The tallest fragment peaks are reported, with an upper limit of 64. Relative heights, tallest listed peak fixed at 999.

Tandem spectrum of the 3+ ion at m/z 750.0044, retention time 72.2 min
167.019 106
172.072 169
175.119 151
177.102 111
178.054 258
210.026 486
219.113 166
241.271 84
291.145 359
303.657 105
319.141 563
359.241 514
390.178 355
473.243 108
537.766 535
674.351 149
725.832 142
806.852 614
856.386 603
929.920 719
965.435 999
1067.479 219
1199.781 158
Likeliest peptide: (carb)-AGFAFVYMEDERDAEDAIR
Certainty: strong, 90%
Error: +0.5 ppm
Intensity explained: 81%
Bond coverage: 11 of 18
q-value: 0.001
Order not fixed by the main ion series: Y7-D10, R12-D13, A14-D16, A17-I18
Interpreted peaks: 172.072 b2 | 175.119 y1 | 219.113 internal FA | 291.145 a3 | 319.141 b3 | 359.241 y3 | 390.178 b4 | 473.243 y8^2+ | 537.766 y9^2+ | 674.351 y6 | 806.852 y13^2+ | 856.386 y14^2+ | 929.920 y15^2+ | 965.435 y16^2+ | 1067.479 y18^2+

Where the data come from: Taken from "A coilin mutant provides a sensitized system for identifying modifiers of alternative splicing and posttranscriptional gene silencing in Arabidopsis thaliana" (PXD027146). Derived from Arabidopsis thaliana. Digestion protease: trypsin. Measured on Q Exactive (HCD).